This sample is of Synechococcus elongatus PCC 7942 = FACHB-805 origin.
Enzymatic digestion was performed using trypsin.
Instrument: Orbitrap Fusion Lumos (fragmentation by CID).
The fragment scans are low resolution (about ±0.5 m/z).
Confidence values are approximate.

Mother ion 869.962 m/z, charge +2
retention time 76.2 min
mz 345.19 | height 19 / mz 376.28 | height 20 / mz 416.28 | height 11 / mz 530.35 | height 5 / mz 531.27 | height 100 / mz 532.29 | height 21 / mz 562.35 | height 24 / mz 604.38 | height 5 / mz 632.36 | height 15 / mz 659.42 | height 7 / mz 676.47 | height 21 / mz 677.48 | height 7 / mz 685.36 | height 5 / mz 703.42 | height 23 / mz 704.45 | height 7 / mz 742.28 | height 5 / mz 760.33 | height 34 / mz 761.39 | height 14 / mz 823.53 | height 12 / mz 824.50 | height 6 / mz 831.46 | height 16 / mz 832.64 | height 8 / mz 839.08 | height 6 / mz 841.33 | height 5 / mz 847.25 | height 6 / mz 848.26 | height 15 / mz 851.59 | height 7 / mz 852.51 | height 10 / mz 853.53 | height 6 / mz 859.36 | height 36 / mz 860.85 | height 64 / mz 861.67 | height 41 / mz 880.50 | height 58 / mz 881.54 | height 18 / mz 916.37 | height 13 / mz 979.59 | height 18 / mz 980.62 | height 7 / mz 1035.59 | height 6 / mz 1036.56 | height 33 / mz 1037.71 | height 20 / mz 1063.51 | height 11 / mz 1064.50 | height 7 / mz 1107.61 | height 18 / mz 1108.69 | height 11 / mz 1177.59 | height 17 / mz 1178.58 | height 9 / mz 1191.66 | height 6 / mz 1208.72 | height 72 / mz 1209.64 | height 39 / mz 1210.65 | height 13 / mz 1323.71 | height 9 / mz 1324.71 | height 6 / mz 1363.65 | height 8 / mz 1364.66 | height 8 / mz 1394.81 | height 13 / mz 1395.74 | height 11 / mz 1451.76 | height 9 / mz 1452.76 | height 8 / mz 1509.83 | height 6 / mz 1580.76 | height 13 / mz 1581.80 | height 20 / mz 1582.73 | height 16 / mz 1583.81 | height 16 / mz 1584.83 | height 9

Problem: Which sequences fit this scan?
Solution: [TMT6plex]-DADTAGVGFNWK[TMT6plex]
Reliability: 99%

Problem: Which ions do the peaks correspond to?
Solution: 345.19 [b1] | 376.28 [y1] | 416.28 [b2] | 531.27 [b3] | 532.29 [b3 iso1] | 562.35 [y2] | 604.38 [a4] | 632.36 [b4] | 659.42 [y3-NH3] | 676.47 [y3] | 677.48 [y3 iso1] | 685.36 [b5-H2O] | 703.42 [b5] | 704.45 [b5 iso1] | 742.28 [b6-H2O] | 760.33 [b6] | 761.39 [b6 iso1] | 823.53 [y4] | 824.50 [y4 iso1] | 831.46 [a7] | 841.33 [b7-H2O] | 859.36 [b7] | 860.85 [precursor-H2O(2+)] | 880.50 [y5] | 881.54 [y5 iso1] | 916.37 [b8] | 979.59 [y6] | 980.62 [y6 iso1] | 1035.59 [a9] | 1036.56 [y7] | 1037.71 [y7 iso1] | 1063.51 [b9] | 1064.50 [b9 iso1] | 1107.61 [y8] | 1108.69 [y8 iso1] | 1177.59 [b10] | 1178.58 [b10 iso1] | 1191.66 [y9-NH3] | 1208.72 [y9] | 1209.64 [y9 iso1] | 1323.71 [y10] | 1324.71 [y10 iso1] | 1363.65 [b11] | 1364.66 [b11 iso1] | 1394.81 [y11] | 1395.74 [y11 iso1]